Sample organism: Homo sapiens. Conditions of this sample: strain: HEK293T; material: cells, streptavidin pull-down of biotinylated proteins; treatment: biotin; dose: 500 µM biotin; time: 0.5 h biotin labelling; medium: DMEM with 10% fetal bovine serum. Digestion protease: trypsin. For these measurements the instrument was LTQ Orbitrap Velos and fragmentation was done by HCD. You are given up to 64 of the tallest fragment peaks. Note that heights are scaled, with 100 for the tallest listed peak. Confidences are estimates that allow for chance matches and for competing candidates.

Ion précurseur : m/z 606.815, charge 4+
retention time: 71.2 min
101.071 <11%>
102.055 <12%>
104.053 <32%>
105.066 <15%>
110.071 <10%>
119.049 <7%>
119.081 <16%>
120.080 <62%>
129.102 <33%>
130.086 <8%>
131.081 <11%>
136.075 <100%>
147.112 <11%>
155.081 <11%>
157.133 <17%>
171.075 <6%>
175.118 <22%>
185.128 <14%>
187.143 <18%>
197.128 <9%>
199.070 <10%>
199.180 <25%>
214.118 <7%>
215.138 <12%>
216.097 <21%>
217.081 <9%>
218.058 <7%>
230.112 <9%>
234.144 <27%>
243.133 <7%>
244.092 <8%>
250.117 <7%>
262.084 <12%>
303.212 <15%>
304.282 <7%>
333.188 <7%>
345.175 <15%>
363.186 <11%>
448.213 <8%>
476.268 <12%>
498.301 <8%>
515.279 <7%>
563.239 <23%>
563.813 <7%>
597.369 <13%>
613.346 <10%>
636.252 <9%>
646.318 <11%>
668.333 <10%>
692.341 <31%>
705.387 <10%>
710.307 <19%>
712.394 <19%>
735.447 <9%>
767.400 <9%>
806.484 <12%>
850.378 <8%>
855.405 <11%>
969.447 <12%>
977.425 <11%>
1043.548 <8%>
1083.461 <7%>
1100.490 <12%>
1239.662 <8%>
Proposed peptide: VRELVDKATNVVMNYSEIESK
Certainty: 99%
Mods: none; Protein's organism: Homo sapiens; Neutral mass: 2423.231 Da
Ion assignments:
136.075,Imm-Y
120.080,b2-NH3 2+
129.102,y1-H2O
104.053,Imm-M
692.341,y6
234.144,y2
216.097,TN internal
712.394,b6
345.175,y3-H2O
597.369,b5
1100.490,y9
969.447,y8
102.055,Imm-E
215.138,EL-CO internal
476.268,y4
147.112,y1
855.405,y7
363.186,y3
199.070,SE-H2O internal
613.346,b11 2+
217.081,SE internal
498.301,b4
130.086,y1-NH3
243.133,EL internal
563.813,b10 2+
1083.461,y9-NH3
214.118,NV internal